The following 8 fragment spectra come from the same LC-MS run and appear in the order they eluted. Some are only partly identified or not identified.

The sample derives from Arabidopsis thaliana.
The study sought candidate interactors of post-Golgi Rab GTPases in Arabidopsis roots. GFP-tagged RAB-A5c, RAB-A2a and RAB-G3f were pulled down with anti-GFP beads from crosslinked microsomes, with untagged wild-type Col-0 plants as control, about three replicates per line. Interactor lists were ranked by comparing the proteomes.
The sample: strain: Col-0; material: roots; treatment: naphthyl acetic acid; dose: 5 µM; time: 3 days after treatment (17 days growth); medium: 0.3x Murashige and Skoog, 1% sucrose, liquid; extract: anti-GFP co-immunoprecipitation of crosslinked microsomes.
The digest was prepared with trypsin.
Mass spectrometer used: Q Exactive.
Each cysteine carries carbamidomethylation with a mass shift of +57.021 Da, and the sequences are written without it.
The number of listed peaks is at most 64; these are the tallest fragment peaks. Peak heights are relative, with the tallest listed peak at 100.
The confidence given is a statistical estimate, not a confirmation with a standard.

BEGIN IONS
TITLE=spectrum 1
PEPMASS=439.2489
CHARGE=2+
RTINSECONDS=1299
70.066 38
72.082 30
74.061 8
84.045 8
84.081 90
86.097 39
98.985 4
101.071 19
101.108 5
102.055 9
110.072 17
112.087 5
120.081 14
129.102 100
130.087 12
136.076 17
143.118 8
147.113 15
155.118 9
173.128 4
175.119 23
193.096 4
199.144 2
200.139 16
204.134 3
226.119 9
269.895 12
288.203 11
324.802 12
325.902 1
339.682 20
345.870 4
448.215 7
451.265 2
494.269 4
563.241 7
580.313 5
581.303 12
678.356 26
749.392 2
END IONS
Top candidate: KAPSGYVR
Match probability: 99%
From protein: Heavy metal-associated isoprenylated plant protein 26 (HIPP26, Q9SZN7) | Protein positions: 111-118
Peaks accounted for:
70.066 → P immonium
72.082 → V immonium
84.081 → K-NH3 immonium
101.108 → a1
112.087 → R-NH3 immonium
136.076 → Y immonium
175.119 → y1
200.139 → b2
339.682 → y6 2+
494.269 → y4
581.303 → y5
678.356 → y6
749.392 → y7

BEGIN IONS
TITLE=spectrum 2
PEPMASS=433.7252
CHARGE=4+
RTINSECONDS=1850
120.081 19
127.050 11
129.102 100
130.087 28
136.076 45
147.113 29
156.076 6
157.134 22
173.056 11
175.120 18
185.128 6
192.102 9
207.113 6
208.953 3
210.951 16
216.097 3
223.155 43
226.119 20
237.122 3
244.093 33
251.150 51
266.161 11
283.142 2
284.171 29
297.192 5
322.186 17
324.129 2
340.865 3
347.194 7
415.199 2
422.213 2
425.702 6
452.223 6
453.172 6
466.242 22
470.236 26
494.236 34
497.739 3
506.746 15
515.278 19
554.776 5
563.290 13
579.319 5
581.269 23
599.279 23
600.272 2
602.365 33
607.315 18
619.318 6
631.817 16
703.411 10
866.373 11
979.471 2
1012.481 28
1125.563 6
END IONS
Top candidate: IGDALHIGGGNKEGEHK
Match probability: 90%
From protein: Dehydrin HIRD11 (HIRD11, Q9SLJ2) | Protein positions: 8-24
Peaks accounted for:
129.102 → y1-H2O
130.087 → y1-NH3
147.113 → y1
207.113 → y3 2+
244.093 → GDA internal
266.161 → y2-H2O
284.171 → y2
322.186 → ALH internal
324.129 → GEH internal
452.223 → y4-H2O
453.172 → EGEH internal
470.236 → y4
497.739 → y10-H2O 2+
506.746 → y10 2+
554.776 → y11-NH3 2+
563.290 → y11 2+
581.269 → y5-H2O
599.279 → y5
607.315 → b6
1012.481 → y10
1125.563 → y11

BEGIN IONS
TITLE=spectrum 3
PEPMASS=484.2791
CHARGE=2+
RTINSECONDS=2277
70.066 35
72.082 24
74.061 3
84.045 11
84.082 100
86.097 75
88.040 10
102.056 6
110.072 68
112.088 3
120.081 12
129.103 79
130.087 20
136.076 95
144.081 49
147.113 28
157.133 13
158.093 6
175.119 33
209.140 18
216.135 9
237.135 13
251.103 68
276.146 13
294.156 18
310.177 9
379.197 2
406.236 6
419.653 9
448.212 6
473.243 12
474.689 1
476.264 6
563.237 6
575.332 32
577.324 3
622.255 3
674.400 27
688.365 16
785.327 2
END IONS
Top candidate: GVHVVMAVR
Match probability: 98%
Peaks accounted for:
72.082 → V immonium
110.072 → H immonium
112.088 → R-NH3 immonium
129.103 → a2
158.093 → y1-NH3
175.119 → y1
276.146 → b3-H2O
294.156 → b3
406.236 → y7 2+
476.264 → y4
575.332 → y5
674.400 → y6

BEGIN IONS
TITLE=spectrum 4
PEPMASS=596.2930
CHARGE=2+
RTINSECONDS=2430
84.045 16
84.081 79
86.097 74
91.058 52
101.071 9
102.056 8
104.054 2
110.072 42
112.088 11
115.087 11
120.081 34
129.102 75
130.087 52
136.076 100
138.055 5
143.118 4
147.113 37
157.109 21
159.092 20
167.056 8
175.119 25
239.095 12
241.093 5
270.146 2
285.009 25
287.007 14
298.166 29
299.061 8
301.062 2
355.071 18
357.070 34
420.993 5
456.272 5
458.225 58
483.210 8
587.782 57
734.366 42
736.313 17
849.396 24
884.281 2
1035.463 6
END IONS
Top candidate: unidentified

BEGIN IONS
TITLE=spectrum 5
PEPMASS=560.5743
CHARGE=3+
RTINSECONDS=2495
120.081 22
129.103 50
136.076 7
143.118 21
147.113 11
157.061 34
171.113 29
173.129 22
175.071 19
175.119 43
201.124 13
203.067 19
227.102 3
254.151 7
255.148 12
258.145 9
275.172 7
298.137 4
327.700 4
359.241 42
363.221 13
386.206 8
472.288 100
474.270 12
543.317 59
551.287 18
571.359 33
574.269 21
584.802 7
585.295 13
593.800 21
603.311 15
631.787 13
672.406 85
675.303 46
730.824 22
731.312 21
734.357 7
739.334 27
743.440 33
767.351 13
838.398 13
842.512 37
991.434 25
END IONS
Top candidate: SDQSDRPCMEDALR
Match probability: 99%
Peaks accounted for:
175.071 → a2
175.119 → y1
203.067 → b2
359.241 → y3
474.270 → y4
574.269 → y9 2+
585.295 → y5-H2O
603.311 → y5
631.787 → y10 2+
675.303 → y11 2+
730.824 → y12-NH3 2+
734.357 → y6
739.334 → y12 2+
991.434 → y8

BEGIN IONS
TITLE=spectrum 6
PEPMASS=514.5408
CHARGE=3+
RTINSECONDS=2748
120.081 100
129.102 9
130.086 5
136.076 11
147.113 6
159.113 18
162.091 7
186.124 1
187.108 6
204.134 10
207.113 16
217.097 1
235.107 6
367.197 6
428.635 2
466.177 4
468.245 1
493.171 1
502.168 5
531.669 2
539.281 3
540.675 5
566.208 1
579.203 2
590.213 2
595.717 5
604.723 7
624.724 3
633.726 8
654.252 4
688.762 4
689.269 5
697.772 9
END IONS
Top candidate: no peptide assigned

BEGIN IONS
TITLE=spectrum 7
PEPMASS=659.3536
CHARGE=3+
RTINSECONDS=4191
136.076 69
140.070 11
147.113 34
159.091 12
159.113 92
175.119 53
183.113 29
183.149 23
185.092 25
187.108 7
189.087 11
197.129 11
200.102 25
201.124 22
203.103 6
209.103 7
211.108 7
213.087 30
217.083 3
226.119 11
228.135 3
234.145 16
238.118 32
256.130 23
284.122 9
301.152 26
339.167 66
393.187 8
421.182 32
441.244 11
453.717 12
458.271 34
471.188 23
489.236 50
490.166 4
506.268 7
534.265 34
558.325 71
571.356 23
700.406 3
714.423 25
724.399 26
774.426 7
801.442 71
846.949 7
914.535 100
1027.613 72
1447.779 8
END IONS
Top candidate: ETAQVPDAHIITELPSVR
Match probability: 90%
Peaks accounted for:
175.119 → y1
203.103 → a2
213.087 → b2-H2O
284.122 → b3-H2O
301.152 → TAQ internal
421.182 → PDAH internal
441.244 → y4-NH3
458.271 → y4
534.265 → PDAHI internal
571.356 → y5
700.406 → y6
724.399 → y13 2+
801.442 → y7
914.535 → y8
1027.613 → y9
1447.779 → y13

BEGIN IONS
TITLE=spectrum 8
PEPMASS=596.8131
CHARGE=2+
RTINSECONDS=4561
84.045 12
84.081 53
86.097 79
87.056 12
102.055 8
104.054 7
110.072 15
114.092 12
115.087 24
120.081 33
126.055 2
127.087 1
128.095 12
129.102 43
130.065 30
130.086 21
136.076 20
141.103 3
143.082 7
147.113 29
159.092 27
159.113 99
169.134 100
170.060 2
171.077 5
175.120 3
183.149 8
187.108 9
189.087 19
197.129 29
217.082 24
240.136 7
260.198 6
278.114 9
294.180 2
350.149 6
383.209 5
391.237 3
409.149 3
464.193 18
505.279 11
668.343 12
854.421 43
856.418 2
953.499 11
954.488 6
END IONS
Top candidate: AAPVWYNMLK
Match probability: 99%
Peaks accounted for:
84.081 → K-NH3 immonium
86.097 → L/I immonium
87.056 → N immonium
104.054 → M immonium
115.087 → a2
129.102 → y1-H2O
130.086 → y1-NH3
136.076 → Y immonium
143.082 → b2
147.113 → y1
159.092 → W immonium
240.136 → b3
260.198 → y2
383.209 → PVW internal
391.237 → y3
464.193 → WYN internal
505.279 → y4
668.343 → y5
854.421 → y6
953.499 → y7